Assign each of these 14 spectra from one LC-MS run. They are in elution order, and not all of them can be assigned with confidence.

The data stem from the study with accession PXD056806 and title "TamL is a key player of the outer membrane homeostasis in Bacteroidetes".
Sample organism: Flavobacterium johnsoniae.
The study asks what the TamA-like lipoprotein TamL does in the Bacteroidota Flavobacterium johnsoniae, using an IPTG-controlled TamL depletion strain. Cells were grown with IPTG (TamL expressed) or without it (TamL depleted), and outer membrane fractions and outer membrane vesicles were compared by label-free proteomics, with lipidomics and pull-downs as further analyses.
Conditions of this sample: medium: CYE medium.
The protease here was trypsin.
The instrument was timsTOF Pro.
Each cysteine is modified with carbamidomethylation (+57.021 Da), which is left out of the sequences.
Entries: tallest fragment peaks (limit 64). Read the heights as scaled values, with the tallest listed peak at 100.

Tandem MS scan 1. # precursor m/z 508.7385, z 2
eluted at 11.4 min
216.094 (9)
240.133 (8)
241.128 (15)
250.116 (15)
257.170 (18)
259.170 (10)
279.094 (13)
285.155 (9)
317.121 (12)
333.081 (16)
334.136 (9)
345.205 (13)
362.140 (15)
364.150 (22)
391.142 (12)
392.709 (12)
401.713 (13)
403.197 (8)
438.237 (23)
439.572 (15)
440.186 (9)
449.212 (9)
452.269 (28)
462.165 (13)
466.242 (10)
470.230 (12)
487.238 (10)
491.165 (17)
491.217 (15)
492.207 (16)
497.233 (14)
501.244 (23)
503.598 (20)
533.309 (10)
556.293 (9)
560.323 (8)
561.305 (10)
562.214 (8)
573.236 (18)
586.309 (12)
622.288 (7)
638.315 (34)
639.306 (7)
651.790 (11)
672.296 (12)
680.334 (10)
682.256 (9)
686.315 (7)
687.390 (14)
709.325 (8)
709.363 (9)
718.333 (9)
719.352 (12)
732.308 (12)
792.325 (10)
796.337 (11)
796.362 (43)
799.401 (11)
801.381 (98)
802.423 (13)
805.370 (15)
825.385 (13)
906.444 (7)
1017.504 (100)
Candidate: TNYEAYQK (confidence 90%)
Modified residues: none
Calculated mass: 1015.4611 Da
Mass error: +1.3 ppm
Explained intensity: 19%
Neutral mass: 1015.462 Da
Order taken from the database: T1-N2, E4-A5, Y6-K8
Ions assigned: 438.237: y3 | 638.315: y5 | 801.381: y6 | 216.094: b2 | 449.212: y7-H2O(2+) | 362.140: b3-NH3 | 562.214: b5-NH3

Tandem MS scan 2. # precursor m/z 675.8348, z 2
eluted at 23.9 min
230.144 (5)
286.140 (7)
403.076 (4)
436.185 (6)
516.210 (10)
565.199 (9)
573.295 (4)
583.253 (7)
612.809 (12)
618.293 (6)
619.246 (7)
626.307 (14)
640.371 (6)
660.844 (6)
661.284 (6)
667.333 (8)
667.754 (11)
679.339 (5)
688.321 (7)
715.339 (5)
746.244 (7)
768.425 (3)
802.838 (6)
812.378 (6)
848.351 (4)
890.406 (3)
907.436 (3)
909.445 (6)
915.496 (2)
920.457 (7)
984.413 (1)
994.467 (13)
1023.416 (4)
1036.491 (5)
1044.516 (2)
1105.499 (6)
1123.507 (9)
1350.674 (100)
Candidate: VKESPVQFECK (confidence 90%)
Modified residues: only the fixed ones
Calculated mass: 1349.6649 Da
Mass error: -7.3 ppm
Explained intensity: 54%
Neutral mass: 1349.655 Da
Order taken from the database: P5-V6, E9-K11
Ions assigned: 436.185: y3 | 583.253: y4 | 907.436: y7 | 994.467: y8 | 1123.507: y9 | 626.307: y10(2+) | 640.371: b6 | 768.425: b7 | 915.496: b8 | 890.406: y7-NH3 | 1105.499: y9-H2O | 667.333: parent-NH3(2+) | 1350.674: parent

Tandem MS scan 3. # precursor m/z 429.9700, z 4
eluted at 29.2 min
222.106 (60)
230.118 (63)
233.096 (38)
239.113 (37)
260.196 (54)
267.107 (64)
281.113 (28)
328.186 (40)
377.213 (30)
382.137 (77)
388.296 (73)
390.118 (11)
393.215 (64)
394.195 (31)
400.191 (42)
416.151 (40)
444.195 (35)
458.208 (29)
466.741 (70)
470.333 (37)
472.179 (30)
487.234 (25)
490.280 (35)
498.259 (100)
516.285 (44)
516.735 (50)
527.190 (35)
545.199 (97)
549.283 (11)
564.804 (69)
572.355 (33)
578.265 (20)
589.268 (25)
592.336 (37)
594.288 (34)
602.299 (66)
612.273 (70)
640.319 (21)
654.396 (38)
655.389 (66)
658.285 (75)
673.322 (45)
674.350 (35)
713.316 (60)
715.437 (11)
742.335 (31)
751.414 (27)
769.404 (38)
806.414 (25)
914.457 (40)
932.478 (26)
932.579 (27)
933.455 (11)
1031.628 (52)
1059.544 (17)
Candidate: VEVTCPVYDHEIKK (confidence 90%)
Modified residues: only the fixed ones
Calculated mass: 1715.8553 Da
Mass error: -2.5 ppm
Explained intensity: 19%
Neutral mass: 1715.851 Da
Order taken from the database: V1-V3, T4-C5, Y8-D9, H10-E11, I12-K14
Ions assigned: 388.296: y3 | 654.396: y5 | 932.478: y7 | 466.741: y7(2+) | 516.285: y8(2+) | 564.804: y9(2+) | 328.186: b3 | 589.268: b5 | 751.414: y6-H2O | 914.457: y7-H2O

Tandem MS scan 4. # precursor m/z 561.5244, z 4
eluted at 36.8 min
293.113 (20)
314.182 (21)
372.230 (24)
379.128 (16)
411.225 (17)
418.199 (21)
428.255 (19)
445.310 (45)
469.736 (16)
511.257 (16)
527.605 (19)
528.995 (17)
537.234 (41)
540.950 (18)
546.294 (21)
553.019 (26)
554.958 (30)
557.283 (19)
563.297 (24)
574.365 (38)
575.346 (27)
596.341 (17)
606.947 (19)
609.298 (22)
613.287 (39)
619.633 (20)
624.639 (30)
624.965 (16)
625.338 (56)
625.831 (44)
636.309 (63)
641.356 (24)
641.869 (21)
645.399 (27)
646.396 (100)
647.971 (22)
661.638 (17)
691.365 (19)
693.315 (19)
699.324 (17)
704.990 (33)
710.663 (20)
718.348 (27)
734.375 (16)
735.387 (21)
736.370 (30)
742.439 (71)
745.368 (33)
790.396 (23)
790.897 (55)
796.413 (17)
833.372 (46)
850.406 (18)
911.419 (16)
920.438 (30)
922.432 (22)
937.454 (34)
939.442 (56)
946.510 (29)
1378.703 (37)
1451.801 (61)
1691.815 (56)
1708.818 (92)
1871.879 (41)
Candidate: INGSYENSESFRDVVKNER (confidence 90%)
Modified residues: none
Calculated mass: 2242.0614 Da
Mass error: +3.1 ppm
Explained intensity: 22%
Neutral mass: 2242.068 Da
Order taken from the database: N2-S4, N7-S8, S10-V15, N17-R19
Ions assigned: 418.199: y3 | 546.294: y4 | 625.338: y10(2+) | 1378.703: y11 | 790.396: y13(2+) | 1708.818: y14 | 1871.879: y15 | 624.639: y15(3+) | 710.663: y18(3+) | 609.298: b16(3+) | 314.182: y5-H2O(2+) | 1691.815: y14-NH3
Looks chimeric with: DNGIHVVDSPAEIGKK, charge 3, m/z 560.30; its peaks: 445.310: y4 | 636.309: b6 | 742.439: y7 | 850.406: b8

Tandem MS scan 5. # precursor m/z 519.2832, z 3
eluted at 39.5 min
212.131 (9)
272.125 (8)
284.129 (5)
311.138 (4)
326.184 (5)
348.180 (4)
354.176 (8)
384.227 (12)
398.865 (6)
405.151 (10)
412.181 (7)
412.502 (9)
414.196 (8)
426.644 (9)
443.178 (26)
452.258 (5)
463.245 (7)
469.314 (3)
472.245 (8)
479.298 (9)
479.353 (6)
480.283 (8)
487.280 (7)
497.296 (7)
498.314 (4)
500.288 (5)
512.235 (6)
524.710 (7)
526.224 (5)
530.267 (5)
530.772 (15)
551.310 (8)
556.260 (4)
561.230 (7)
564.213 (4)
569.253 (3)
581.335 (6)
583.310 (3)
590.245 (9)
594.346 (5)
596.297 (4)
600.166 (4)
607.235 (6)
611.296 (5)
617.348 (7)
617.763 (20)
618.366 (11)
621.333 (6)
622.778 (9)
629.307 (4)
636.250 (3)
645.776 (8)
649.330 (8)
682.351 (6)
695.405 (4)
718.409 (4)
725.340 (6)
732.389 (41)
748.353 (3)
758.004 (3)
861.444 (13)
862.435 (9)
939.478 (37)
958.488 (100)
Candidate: KTPGITPEDVGINSK (confidence 90%)
Modified residues: none
Calculated mass: 1554.8253 Da
Mass error: +1.6 ppm
Explained intensity: 45%
Neutral mass: 1554.828 Da
Order taken from the database: K1-G4, V10-K15
Ions assigned: 732.389: y7 | 861.444: y8 | 958.488: y9 | 530.267: y10(2+) | 384.227: b4 | 695.405: b7 | 939.478: b9 | 500.288: y5-H2O | 479.298: b5-H2O | 480.283: b5-NH3 | 581.335: b6-NH3 | 272.125: int. DVG | 443.178: int. TPED

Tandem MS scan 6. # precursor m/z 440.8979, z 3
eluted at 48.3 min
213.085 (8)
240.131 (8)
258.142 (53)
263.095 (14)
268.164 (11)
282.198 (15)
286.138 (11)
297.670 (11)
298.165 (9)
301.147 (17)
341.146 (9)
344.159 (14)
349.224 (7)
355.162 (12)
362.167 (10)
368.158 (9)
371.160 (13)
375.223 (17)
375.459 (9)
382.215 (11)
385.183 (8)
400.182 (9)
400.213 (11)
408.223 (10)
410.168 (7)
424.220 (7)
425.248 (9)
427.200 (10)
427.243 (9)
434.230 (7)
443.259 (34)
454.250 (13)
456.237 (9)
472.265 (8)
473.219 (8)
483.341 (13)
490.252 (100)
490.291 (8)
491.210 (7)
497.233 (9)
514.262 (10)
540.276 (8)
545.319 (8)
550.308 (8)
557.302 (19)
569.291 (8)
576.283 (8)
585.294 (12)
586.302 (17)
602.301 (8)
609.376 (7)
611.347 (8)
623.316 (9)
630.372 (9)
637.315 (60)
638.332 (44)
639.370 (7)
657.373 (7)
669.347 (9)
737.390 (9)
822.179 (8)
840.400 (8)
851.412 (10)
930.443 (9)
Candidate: DILEQISFEAR (confidence 60%); or something else (confidence 40%)
Neutral mass: 1319.672 Da
Ions assigned: 490.252: y8(2+)

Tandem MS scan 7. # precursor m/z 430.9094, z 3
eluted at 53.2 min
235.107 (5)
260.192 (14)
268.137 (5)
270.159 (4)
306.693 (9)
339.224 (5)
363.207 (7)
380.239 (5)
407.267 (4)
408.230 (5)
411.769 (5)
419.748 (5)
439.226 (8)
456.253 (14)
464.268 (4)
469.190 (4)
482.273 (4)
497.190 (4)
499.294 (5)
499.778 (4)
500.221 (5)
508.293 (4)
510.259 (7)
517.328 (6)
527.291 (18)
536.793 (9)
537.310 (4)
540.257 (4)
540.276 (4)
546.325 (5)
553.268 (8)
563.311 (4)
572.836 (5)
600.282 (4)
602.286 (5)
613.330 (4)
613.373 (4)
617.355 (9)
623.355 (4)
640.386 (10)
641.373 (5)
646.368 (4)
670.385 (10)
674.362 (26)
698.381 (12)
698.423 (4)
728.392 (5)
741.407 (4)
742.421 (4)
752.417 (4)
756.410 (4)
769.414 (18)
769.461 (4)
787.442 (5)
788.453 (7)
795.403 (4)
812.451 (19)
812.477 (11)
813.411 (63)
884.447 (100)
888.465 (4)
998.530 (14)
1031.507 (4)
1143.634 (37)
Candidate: FAGRLEIEDLK (confidence 99%)
Modified residues: none
Calculated mass: 1289.6980 Da
Mass error: +6.5 ppm
Explained intensity: 24%
Neutral mass: 1289.706 Da
Order taken from the database: R4-E6, E8-D9, L10-K11
Ions assigned: 260.192: y2 | 617.355: y5 | 508.293: y8(2+) | 536.793: y9(2+) | 1143.634: y10 | 674.362: b6 | 787.442: b7 | 1031.507: b9 | 728.392: y6-H2O | 499.294: y8-H2O(2+) | 499.778: y8-NH3(2+) | 563.311: y10-H2O(2+) | 646.368: a6 | 456.253: int. GRLE

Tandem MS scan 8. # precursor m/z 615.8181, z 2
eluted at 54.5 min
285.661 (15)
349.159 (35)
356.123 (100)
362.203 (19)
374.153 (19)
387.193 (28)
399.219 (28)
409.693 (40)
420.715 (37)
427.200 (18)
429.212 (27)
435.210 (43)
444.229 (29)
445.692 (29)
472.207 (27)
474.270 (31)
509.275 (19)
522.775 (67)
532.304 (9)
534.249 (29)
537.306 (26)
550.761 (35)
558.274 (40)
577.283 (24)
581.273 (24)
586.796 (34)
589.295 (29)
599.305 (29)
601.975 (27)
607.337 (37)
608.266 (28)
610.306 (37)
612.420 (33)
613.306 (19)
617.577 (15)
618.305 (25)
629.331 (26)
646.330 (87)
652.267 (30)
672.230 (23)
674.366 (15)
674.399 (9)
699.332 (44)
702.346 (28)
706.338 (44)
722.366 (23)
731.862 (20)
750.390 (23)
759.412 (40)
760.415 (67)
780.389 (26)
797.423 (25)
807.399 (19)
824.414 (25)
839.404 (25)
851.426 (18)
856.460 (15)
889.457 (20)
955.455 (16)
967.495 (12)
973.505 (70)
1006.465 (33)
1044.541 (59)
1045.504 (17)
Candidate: WADVIHFTNK (confidence 99%)
Modified residues: none
Calculated mass: 1229.6193 Da
Mass error: +1.9 ppm
Explained intensity: 22%
Neutral mass: 1229.622 Da
Order taken from the database: D3-V4, T8-K10
Ions assigned: 362.203: y3 | 509.275: y4 | 646.330: y5 | 759.412: y6 | 973.505: y8 | 1044.541: y9 | 522.775: y9(2+) | 722.366: b6 | 851.426: b7-H2O | 534.249: b9-NH3(2+)

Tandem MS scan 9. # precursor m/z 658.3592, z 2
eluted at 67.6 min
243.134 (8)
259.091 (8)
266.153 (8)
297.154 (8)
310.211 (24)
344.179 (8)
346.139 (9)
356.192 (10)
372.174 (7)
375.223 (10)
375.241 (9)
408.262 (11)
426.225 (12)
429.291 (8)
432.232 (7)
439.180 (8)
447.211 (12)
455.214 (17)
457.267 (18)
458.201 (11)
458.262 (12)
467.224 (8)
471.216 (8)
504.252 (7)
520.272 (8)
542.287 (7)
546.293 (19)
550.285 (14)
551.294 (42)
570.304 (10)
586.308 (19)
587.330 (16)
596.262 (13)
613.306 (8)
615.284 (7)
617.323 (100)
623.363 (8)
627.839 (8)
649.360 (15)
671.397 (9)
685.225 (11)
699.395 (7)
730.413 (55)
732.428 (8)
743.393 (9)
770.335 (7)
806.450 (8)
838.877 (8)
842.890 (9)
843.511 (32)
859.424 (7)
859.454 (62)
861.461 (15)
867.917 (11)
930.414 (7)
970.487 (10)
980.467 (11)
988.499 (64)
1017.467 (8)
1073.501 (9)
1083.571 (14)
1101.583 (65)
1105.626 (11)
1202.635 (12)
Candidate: LTLEEIANGVEK (confidence 99%)
Modified residues: none
Calculated mass: 1314.7031 Da
Mass error: +0.6 ppm
Explained intensity: 57%
Neutral mass: 1314.704 Da
Order taken from the database: N8-G9, V10-K12
Ions assigned: 375.223: y3 | 546.293: y5 | 617.323: y6 | 730.413: y7 | 859.454: y8 | 988.499: y9 | 1101.583: y10 | 551.294: y10(2+) | 1202.635: y11 | 457.267: b4 | 586.308: b5 | 699.395: b6 | 970.487: y9-H2O | 1083.571: y10-H2O | 542.287: y10-H2O(2+) | 310.211: b3-H2O | 671.397: a6 | 649.360: parent-H2O(2+) | 243.134: int. LE | 259.091: int. EE | 356.192: int. IANG

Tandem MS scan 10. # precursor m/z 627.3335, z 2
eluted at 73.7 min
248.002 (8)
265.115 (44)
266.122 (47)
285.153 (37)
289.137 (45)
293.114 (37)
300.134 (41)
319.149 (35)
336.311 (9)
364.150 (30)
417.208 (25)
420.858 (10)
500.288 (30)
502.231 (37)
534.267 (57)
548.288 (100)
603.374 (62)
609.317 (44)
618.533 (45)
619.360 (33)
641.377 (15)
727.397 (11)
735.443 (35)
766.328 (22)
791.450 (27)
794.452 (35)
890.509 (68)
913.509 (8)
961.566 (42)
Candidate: EYAVGMVFLPK (confidence 90%)
Modified residues: none
Calculated mass: 1252.6526 Da
Mass error: -0.1 ppm
Explained intensity: 33%
Neutral mass: 1252.652 Da
Order taken from the database: E1-Y2, G5-M6, V7-K11
Ions assigned: 603.374: y5 | 791.450: y7 | 890.509: y8 | 961.566: y9 | 293.114: b2 | 364.150: b3 | 502.231: b5-H2O | 265.115: a2

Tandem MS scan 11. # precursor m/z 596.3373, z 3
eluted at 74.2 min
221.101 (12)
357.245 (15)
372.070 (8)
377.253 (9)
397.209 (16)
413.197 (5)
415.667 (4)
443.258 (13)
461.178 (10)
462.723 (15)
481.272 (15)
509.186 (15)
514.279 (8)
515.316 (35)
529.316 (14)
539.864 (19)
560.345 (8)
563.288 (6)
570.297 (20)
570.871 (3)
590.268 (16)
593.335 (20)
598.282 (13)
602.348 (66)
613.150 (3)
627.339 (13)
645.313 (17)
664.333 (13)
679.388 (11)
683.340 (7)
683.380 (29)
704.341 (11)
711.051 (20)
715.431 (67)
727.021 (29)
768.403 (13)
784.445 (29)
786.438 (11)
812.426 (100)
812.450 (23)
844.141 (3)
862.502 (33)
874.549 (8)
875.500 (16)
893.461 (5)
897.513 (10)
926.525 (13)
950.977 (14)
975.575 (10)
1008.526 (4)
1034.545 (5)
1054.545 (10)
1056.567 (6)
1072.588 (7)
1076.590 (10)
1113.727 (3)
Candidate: LRNEGIEIFLSGTPIK (confidence 99%)
Modified residues: none
Calculated mass: 1785.9989 Da
Mass error: -4.9 ppm
Explained intensity: 46%
Neutral mass: 1785.990 Da
Order taken from the database: L1-G5, G12-T13, P14-K16
Ions assigned: 357.245: y3 | 515.316: y5 | 602.348: y6 | 715.431: y7 | 862.502: y8 | 975.575: y9 | 570.297: b5 | 683.380: b6 | 812.426: b7 | 1072.588: b9 | 593.335: b10(2+) | 812.450: b15-NH3(2+)

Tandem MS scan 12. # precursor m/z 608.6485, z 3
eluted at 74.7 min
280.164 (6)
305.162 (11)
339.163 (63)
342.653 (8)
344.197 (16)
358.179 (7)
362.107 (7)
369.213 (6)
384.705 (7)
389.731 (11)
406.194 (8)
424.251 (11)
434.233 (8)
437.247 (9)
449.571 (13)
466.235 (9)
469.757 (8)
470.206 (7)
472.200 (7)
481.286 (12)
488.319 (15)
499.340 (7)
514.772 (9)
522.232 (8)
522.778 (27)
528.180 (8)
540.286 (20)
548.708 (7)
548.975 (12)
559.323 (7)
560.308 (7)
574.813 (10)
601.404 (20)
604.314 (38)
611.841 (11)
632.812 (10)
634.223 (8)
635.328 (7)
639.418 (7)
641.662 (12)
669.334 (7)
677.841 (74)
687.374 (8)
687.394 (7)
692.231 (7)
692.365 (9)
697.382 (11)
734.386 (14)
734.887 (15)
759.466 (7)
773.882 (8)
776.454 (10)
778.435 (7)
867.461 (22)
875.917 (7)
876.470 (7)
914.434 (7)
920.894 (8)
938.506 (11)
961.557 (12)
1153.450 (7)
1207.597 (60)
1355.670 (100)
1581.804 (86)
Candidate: EINLFYIEDNLRER (confidence 99%)
Modified residues: none
Calculated mass: 1822.9214 Da
Mass error: +1.3 ppm
Explained intensity: 43%
Neutral mass: 1822.924 Da
Order taken from the database: E1-I2, E8-D9, N10-R14
Ions assigned: 687.394: y5 | 344.197: y5(2+) | 466.235: y7(2+) | 522.778: y8(2+) | 1207.597: y9 | 604.314: y9(2+) | 677.841: y10(2+) | 734.386: y11(2+) | 1581.804: y12 | 914.434: y7-NH3 | 669.334: y10-NH3(2+) | 339.163: b3-H2O | 734.887: y11(2+) 13C

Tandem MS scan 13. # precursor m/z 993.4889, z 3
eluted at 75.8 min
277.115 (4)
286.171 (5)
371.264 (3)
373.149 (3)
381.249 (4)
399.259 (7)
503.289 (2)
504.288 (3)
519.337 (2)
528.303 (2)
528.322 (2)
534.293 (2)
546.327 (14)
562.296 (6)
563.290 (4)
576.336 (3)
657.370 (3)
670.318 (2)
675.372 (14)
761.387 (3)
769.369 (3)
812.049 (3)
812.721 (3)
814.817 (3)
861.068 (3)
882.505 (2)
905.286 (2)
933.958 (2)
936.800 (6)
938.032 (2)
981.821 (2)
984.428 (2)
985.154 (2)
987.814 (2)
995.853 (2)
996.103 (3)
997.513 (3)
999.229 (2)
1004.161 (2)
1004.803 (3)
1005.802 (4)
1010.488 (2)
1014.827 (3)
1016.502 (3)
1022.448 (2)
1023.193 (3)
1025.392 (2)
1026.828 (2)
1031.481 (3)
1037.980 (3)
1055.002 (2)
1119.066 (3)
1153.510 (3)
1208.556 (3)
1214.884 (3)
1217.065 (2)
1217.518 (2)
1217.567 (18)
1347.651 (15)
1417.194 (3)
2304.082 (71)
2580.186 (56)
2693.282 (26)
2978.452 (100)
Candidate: TAIIFEPNEPSEEALHITYNELYER (confidence 90%)
Modified residues: none
Calculated mass: 2977.4345 Da
Mass error: +3.5 ppm
Explained intensity: 70%
Neutral mass: 2977.445 Da
Order taken from the database: T1-I3, P7-P10, S11-E13, A14-R25
Ions assigned: 761.387: y12(2+) | 933.958: y15(2+) | 2304.082: y19 | 1217.065: y20(2+) | 2580.186: y21 | 2693.282: y22 | 286.171: b3 | 399.259: b4 | 546.327: b5 | 675.372: b6 | 562.296: y4-H2O | 563.290: y4-NH3 | 1037.980: y17-H2O(2+) | 1208.556: y20-NH3(2+) | 381.249: b4-H2O | 528.322: b5-H2O | 657.370: b6-H2O | 997.513: b9-H2O | 371.264: a4 | 987.814: parent-NH3(3+) | 2978.452: parent | 503.289: int. IIFE

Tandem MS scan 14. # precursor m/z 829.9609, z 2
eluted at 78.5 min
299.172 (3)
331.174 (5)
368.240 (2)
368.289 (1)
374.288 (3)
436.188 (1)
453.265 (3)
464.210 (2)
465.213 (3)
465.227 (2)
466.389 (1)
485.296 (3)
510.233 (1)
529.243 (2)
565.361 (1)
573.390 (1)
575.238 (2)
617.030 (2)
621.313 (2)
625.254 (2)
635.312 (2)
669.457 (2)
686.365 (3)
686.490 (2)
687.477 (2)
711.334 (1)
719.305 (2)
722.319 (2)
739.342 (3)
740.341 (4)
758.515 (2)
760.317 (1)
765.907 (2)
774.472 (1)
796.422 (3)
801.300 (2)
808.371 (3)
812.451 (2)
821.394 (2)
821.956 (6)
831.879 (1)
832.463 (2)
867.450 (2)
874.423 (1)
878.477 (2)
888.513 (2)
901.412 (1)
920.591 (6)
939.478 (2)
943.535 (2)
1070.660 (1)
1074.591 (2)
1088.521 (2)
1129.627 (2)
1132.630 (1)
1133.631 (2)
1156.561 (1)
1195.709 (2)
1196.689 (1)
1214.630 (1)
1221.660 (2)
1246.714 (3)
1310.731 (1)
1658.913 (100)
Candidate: GKYDQFYALSLILK (confidence 90%)
Modified residues: none
Calculated mass: 1657.9079 Da
Mass error: -0.4 ppm
Explained intensity: 56%
Neutral mass: 1657.907 Da
Order taken from the database: G1-Y3, Q5-F6, Y7-A8, S10-K14
Ions assigned: 573.390: y5 | 686.490: y6 | 920.591: y8 | 1195.709: y10 | 1310.731: y11 | 464.210: b4 | 739.342: b6 | 669.457: y6-NH3 | 331.174: b3-H2O | 575.238: b5-NH3 | 722.319: b6-NH3 | 635.312: b11-NH3(2+) | 1658.913: parent